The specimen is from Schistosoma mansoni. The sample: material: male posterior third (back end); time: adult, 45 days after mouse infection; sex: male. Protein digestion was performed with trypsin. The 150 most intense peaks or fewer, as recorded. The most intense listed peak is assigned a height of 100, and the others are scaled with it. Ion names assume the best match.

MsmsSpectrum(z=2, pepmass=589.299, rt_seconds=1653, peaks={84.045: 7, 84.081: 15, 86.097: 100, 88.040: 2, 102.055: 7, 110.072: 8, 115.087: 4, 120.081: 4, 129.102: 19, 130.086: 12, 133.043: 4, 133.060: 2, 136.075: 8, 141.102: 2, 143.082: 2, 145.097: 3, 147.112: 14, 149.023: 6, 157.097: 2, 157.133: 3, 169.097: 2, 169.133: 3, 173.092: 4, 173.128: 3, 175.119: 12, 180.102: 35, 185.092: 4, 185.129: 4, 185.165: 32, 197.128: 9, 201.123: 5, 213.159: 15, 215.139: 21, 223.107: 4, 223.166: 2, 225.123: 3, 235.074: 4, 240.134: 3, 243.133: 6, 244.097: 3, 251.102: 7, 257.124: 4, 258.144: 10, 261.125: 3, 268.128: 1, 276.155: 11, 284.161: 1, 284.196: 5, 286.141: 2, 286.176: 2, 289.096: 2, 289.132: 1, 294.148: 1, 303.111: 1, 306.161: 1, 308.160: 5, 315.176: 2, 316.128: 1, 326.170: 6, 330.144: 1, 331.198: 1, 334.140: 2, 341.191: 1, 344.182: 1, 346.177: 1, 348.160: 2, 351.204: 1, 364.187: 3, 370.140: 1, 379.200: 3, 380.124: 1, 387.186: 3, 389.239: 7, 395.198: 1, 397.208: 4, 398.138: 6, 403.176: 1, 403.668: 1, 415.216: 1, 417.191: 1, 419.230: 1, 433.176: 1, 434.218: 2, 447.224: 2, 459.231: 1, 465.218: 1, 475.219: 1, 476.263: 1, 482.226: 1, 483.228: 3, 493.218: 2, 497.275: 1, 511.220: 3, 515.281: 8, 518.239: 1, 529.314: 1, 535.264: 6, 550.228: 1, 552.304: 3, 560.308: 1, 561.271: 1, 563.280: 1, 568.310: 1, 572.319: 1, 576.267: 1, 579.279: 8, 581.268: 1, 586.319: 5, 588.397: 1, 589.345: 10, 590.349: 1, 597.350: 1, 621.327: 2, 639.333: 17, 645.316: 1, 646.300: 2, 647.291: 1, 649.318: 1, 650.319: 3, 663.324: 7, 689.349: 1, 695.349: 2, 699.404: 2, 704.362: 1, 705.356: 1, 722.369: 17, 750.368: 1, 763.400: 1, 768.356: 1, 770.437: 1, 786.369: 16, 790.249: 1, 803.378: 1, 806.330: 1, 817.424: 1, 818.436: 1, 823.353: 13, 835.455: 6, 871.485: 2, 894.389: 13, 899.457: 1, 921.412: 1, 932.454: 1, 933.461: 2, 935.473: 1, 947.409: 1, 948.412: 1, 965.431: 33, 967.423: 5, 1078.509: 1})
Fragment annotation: y1+ +R = 175.119, y2+ +M = 306.161, y3+ +Q = 434.218, y4+ +T = 535.264, y5+ +Q = 663.324, y6+ +C[Carbamidomethyl] = 823.353, y7+ +A = 894.389, y8+ +A = 965.431, y9+ +I = 1078.509, b2+ +VI = 213.159, b3+ +A = 284.196, y2-NH3+ = 289.132, y3-NH3+ = 417.191, y4-NH3+ = 518.239, y5-H2O+ = 645.316, y5-NH3+ = 646.300, y6-NH3+ = 806.330, y6-H2O++ = 403.176, y6-NH3++ = 403.668, y8-H2O+ = 947.409, a2+ = 185.165, internal AAC[Carbamidomethyl] = 303.111, Q-NH3 immonium = 84.045, L/I immonium = 86.097, C(cam) immonium = 133.043, y8-H2O+ M+1 = 948.412
Rank 1: VIAAC[Carbamidomethyl]QTQMR (90%)
Modifications: carbamidomethylation on C5
Elemental formula: C47H84N16O15S2
Theoretical neutral mass: 1176.5743 Da
Explained intensity: 35%
Bond coverage: 9 of 9
Order not fixed by the main ion series: none
Likely also present: EITALAPSTM[Oxidation]K/2 at m/z 589.31, with y1+ = 147.112, b2+ = 243.133, y2+ = 294.148, b3+ = 344.182, y3+ = 395.198, b4+ = 415.216, y4+ = 482.226, y5+ = 579.279, y6+ = 650.319, y7+ = 763.400